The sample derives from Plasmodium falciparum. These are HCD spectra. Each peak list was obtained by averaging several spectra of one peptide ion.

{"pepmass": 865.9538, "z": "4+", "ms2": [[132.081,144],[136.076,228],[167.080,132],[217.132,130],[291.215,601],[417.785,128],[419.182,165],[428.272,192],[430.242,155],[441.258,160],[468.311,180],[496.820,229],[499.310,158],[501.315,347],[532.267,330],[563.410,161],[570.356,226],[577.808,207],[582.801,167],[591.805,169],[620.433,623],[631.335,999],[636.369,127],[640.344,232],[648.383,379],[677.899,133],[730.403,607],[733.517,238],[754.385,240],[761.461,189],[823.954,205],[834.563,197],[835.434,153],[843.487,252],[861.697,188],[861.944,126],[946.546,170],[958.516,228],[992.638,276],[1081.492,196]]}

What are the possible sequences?
[+144.1021]-NC[+57.0215]IVVIDSHPFTTWYENTFGTTLGK[+144.1021]K[+144.1021] (prob. 99%)

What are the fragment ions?
136.076 [immonium Y]; 291.215 [y1+]; 417.785 [y5++]; 419.182 [b2+]; 468.311 [y6++]; 496.820 [y7++]; 532.267 [b3+]; 563.410 [y2+]; 570.356 [y8++]; 582.801 [b9-H2O++]; 591.805 [b9++]; 620.433 [y3+]; 631.335 [b4+]; 677.899 [y10++]; 730.403 [b5+]; 733.517 [y4+]; 823.954 [y12++]; 834.563 [y5+]; 843.487 [b6+]; 861.697 [precursor-NH3++++]; 861.944 [precursor-NH3++++ isotope]; 958.516 [b7+]; 992.638 [y7+]

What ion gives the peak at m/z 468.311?
The ion observed at m/z 468.311 is y6++. It represents the last 6 residues (TTLGKK), charge 2+.